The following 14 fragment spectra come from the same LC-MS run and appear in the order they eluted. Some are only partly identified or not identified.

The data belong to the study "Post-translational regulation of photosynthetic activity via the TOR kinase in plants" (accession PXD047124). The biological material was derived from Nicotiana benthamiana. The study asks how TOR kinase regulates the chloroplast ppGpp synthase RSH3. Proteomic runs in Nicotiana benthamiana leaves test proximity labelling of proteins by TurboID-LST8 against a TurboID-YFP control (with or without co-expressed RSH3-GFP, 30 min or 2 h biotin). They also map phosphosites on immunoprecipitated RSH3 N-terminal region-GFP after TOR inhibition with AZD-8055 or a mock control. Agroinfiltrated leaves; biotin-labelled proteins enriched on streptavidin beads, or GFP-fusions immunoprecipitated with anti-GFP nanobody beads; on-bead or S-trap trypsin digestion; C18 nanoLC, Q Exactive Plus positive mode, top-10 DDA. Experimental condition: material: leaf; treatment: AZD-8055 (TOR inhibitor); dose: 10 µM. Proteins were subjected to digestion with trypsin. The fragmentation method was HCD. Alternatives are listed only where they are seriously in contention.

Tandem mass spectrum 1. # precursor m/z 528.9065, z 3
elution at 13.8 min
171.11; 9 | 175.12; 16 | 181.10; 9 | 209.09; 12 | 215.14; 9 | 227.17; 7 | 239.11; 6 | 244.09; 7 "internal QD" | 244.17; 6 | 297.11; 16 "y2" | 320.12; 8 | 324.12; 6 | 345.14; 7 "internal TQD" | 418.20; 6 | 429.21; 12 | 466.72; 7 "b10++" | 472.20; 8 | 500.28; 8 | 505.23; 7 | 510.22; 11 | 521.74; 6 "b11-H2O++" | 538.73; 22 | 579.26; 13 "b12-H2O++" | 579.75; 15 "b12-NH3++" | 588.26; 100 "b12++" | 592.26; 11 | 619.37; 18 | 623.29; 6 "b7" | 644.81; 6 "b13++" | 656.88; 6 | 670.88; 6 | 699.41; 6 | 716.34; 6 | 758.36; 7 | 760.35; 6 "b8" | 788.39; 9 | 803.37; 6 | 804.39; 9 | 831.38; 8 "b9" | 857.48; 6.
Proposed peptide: VGGANHSHATQDLYD 85%; or something unlisted 15%
Elemental formula: C66H97N21O25
Error: +0.8 ppm

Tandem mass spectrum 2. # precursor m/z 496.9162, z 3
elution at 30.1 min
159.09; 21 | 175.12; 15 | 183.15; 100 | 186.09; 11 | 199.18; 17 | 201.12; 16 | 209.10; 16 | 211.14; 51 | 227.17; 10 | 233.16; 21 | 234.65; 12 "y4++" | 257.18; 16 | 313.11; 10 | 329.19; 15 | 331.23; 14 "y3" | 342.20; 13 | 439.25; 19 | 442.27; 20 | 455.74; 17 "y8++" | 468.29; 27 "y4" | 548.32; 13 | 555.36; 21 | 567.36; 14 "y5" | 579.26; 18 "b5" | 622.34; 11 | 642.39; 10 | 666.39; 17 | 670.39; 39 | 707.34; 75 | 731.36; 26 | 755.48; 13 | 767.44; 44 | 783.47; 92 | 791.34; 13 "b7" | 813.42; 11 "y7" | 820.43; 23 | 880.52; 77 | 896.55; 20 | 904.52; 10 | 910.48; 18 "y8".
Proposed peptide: DGMKFPDMVHALK 90%
Elemental formula: C66H105N17O18S2
Error: +0.2 ppm

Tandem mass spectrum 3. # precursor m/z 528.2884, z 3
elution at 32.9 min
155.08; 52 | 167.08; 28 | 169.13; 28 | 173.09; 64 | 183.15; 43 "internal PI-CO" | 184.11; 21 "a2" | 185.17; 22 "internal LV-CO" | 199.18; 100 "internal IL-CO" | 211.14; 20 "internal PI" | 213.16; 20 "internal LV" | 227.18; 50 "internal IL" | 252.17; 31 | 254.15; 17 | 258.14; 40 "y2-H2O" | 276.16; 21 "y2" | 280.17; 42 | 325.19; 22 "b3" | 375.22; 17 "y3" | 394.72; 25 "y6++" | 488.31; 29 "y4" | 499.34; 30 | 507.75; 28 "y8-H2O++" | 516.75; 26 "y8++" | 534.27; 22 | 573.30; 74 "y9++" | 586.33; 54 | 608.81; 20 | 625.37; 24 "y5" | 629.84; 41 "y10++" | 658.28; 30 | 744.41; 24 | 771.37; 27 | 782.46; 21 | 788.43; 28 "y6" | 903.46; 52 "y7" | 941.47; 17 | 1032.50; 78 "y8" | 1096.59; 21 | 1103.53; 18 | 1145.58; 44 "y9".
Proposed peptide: (+57.02)-GPILLEDYHLVEK 40%; or something unlisted 60%

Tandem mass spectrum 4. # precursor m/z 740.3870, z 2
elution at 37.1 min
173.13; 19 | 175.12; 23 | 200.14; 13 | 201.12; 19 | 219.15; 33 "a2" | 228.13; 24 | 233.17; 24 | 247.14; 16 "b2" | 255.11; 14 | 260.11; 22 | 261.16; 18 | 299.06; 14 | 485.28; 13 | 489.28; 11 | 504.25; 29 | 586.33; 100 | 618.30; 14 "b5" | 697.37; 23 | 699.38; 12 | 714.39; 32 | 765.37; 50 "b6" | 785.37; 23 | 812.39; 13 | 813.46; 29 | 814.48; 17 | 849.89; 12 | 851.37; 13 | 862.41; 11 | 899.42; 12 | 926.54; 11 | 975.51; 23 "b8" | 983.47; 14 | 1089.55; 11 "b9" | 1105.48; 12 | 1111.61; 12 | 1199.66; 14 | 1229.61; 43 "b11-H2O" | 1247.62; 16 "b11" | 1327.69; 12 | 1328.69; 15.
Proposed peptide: FVYAHFPINASIT 99%
Elemental formula: C72H102N16O18
Error: +2.5 ppm

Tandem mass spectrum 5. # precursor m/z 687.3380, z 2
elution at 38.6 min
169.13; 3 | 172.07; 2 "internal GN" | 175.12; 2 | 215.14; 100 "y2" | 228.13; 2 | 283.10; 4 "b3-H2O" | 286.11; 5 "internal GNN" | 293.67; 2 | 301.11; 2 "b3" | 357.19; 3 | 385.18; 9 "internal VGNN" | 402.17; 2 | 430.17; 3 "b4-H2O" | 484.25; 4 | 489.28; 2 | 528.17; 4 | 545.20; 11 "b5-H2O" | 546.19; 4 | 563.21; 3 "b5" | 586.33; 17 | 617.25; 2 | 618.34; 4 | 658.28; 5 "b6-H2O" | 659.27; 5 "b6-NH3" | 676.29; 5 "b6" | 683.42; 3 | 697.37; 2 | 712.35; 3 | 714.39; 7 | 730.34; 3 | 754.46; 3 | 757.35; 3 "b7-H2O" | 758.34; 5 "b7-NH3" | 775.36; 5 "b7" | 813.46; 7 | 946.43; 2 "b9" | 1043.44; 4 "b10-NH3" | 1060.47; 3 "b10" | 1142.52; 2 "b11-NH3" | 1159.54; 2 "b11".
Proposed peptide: EGNFDLVGNNVPV 99%
Elemental formula: C60H92N16O21
Error: -0.6 ppm

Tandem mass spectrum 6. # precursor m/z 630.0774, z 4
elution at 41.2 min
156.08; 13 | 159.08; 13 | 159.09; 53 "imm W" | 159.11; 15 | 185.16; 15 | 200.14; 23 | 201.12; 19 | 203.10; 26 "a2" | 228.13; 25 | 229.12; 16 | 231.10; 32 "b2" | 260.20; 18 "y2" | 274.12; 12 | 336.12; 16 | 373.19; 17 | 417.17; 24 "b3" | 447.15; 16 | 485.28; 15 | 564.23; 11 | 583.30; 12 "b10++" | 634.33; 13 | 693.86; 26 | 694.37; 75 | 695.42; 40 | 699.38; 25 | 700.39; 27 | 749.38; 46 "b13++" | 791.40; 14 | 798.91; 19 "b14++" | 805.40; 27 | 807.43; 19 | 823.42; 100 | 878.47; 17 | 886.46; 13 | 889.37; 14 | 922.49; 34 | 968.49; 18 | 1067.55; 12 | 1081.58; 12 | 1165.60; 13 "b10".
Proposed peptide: TEWLDGKHVVFGQVIEGM(+15.99)DVIK with an M+1 precursor 85%; or something unlisted 15%
Elemental formula: C114H178N28O34S

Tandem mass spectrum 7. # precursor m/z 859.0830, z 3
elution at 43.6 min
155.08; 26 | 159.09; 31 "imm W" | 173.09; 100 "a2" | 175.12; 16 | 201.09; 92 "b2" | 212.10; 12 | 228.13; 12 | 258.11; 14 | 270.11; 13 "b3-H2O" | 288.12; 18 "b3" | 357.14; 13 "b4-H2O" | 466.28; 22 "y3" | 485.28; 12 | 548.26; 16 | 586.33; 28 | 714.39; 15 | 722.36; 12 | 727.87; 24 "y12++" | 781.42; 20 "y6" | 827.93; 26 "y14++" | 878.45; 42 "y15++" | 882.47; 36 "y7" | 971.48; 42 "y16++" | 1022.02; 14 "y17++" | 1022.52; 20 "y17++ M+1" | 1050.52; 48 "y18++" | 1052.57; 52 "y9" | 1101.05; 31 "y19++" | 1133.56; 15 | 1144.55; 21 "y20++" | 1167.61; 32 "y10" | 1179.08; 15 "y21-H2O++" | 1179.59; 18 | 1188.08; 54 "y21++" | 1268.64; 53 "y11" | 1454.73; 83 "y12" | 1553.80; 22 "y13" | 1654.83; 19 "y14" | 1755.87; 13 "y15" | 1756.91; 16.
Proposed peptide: AESSTGTWTTVWTDGLTSLDRYK 99%
Elemental formula: C113H171N29O40
Error: +1.3 ppm

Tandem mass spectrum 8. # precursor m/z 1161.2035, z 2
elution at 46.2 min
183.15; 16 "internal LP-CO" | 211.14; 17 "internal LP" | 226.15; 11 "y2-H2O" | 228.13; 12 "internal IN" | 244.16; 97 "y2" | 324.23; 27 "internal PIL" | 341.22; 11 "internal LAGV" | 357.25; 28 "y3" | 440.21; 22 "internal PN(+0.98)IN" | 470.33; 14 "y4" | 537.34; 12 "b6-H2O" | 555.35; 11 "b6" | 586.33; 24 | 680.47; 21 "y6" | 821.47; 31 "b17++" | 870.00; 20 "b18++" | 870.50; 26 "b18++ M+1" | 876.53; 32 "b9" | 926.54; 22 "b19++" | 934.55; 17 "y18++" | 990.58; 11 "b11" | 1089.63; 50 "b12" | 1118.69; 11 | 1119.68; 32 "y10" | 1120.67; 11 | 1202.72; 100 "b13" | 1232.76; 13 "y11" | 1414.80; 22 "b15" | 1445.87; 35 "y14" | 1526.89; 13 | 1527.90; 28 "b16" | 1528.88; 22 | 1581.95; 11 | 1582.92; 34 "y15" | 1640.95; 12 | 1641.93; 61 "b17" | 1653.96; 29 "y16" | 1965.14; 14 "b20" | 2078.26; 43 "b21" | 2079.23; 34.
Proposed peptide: LLAGVTIAHGGVLPN(+0.98)INPILLPK 85%; or LLAGVTIAHGGVLPNIN(+0.98)PILLPK 10%
Too few site-determining ions to place the modification firmly.
Elemental formula: C109H185N27O28
Error: +1.8 ppm

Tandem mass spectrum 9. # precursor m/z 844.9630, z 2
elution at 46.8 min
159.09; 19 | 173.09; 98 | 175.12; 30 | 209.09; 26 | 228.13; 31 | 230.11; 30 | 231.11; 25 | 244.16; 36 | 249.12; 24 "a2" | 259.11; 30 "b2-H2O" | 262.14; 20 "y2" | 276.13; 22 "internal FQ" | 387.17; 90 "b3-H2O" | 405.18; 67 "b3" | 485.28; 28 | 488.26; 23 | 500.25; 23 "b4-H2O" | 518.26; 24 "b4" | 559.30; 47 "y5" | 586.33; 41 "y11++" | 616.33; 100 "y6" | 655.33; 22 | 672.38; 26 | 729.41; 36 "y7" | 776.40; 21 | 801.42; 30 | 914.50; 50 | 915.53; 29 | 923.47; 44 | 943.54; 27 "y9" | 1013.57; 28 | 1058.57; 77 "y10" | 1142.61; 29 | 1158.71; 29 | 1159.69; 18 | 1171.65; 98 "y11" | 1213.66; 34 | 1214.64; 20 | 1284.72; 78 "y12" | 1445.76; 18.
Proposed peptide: EFQIIDTLIGPSLKD 99%
Elemental formula: C77H125N17O25
Error: +4.8 ppm

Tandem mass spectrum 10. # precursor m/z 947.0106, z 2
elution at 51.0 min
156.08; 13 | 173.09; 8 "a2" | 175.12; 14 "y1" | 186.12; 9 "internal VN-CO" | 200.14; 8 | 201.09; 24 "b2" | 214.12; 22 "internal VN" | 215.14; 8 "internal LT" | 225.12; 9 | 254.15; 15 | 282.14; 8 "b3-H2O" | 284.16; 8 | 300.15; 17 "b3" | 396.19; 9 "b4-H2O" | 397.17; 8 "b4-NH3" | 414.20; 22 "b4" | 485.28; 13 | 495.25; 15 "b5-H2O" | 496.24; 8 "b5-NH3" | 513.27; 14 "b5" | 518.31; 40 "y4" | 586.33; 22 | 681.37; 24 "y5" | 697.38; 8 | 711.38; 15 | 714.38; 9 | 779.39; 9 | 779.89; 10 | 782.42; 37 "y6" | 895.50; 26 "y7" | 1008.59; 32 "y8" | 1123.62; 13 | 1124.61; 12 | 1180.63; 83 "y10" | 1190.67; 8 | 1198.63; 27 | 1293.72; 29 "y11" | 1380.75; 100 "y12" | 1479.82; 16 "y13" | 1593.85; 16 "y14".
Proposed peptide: EAVNVSLGN(+0.98)LLTYPFVR 99%
Elemental formula: C87H137N21O26
Error: +1.2 ppm

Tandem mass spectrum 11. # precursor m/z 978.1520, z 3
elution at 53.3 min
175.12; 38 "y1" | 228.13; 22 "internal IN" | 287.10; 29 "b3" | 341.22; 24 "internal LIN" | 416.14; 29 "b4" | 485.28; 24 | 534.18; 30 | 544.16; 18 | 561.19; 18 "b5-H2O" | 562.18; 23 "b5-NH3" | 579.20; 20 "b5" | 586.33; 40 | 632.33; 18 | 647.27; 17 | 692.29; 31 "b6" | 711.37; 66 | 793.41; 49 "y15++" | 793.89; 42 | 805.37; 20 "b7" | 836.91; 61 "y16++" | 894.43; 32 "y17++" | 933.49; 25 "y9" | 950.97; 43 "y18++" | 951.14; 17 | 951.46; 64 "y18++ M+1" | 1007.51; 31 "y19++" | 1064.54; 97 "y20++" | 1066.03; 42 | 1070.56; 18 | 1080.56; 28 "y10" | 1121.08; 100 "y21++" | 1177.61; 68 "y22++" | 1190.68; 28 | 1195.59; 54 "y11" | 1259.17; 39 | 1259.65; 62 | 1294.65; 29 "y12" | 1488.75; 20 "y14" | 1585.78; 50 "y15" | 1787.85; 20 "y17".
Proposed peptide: N(+0.98)GNEYLINLIDSPGHVDFSSEVTAALR 60%; or NGN(+0.98)EYLINLIDSPGHVDFSSEVTAALR 35%
Too few site-determining ions to place the modification firmly.

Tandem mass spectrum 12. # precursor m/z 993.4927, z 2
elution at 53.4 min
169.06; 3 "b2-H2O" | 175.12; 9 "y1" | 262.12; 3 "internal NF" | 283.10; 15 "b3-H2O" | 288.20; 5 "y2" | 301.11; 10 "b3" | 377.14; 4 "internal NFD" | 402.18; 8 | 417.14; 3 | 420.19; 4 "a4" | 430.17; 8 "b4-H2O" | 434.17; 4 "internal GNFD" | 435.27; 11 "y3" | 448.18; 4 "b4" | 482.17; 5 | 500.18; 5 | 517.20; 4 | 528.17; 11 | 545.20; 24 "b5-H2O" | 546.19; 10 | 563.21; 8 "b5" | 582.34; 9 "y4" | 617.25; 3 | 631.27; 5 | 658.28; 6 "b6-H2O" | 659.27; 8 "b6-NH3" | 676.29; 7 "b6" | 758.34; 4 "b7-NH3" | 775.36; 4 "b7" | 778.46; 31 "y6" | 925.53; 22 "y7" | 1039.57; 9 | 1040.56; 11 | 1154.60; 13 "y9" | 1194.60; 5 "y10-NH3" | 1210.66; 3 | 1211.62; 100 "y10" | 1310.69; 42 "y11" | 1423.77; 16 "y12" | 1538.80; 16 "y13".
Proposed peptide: EGNFDLVGNN(+0.98)FPVFFIR 65%; or EGNFDLVGN(+0.98)NFPVFFIR 35%
Too few site-determining ions to place the modification firmly.

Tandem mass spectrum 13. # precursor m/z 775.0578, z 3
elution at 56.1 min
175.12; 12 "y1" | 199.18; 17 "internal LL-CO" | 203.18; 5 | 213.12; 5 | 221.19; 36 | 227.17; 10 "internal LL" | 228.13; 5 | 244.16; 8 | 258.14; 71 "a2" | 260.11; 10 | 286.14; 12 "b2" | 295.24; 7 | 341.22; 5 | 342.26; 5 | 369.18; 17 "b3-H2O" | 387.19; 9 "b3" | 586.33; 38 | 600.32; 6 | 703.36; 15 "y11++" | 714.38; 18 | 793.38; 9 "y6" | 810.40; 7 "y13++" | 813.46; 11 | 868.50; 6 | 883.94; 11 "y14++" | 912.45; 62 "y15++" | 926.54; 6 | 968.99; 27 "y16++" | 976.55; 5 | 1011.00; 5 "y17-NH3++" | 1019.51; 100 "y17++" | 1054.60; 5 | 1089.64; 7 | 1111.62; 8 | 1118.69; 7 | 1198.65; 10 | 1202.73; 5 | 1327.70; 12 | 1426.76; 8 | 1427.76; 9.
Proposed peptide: D(+57.02)ITLGFVDLLRDDFVEQDR 20%; or (+57.02)-DITLGFVDLLRDDFVEQDR 15%; or something unlisted 65%
Too few site-determining ions to place the modification firmly.

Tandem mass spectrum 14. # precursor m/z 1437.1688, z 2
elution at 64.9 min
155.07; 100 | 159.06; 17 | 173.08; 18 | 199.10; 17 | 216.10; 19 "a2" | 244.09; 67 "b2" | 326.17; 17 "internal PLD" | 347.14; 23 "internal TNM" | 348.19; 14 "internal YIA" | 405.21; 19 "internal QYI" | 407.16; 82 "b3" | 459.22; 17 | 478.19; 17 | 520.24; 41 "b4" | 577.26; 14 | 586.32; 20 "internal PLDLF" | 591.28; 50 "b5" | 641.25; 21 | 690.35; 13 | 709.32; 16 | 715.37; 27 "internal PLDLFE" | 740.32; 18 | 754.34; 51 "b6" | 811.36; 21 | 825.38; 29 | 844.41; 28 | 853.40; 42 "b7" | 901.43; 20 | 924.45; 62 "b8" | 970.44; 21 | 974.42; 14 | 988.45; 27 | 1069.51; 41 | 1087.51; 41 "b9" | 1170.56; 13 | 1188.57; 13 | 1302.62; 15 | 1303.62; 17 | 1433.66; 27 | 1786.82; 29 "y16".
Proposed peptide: DQYIAYVAYPLDLFEEGSVTNMFTS 90%
Elemental formula: C132H189N27O43S
Error: +2.7 ppm